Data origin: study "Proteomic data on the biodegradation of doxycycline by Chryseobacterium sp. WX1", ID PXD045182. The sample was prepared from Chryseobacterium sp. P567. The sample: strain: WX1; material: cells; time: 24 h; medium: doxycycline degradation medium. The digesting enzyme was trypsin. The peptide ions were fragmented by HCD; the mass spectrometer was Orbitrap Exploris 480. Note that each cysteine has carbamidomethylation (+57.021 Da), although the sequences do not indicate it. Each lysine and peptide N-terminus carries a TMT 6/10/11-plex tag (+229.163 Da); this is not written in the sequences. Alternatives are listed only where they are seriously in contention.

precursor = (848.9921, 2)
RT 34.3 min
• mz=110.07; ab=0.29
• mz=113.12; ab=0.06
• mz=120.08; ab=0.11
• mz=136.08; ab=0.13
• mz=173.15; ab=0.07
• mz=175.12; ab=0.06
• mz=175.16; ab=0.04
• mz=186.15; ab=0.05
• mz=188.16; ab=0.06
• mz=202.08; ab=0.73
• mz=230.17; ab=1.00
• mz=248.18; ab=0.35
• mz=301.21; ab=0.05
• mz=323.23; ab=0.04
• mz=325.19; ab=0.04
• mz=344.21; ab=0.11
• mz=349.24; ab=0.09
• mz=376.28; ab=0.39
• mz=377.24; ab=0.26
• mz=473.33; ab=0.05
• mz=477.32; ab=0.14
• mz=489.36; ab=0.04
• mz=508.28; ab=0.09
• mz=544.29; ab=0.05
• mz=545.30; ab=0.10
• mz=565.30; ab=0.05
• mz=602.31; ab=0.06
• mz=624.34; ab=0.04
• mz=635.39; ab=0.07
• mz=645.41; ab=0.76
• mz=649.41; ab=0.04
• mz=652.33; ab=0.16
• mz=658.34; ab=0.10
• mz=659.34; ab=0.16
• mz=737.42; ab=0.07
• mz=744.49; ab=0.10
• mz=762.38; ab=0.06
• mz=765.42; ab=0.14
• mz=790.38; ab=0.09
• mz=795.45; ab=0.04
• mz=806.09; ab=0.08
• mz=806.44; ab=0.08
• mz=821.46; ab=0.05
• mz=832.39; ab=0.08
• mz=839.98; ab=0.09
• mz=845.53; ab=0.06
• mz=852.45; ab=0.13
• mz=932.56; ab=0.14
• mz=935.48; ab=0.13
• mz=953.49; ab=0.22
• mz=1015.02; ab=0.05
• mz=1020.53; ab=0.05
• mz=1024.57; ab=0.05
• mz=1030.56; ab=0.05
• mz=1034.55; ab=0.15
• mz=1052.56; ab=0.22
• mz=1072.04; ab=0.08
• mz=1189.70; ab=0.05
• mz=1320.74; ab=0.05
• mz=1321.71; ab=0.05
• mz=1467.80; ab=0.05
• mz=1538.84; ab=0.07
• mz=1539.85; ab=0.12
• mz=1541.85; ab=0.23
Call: FMGSLSTVPATK, 99%
Mass error: +3.6 ppm
Bond coverage: 10 of 11
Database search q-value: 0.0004
Neutral mass: 1695.970 Da
Peptide ends: one end was not made by the enzyme
Order not shown by the fragments: P9-A10
Interpreted peaks: immonium F = 120.08; tag ion = 230.17; a1 = 349.24; y1 = 376.28; b1 = 377.24; y2 = 477.32; b2 = 508.28; b3 = 565.30; a4 = 624.34; y4 = 645.41; b4 = 652.33; a5 = 737.42; y5 = 744.49; b5 = 765.42; precursor-H2O 2+ = 839.98; y6 = 845.53; b6 = 852.45; y7 = 932.56; b7-H2O = 935.48; b7 = 953.49; a8 = 1024.57; b8-H2O = 1034.55; b8 = 1052.56; y10 = 1189.70; y11 = 1320.74; b11 = 1321.71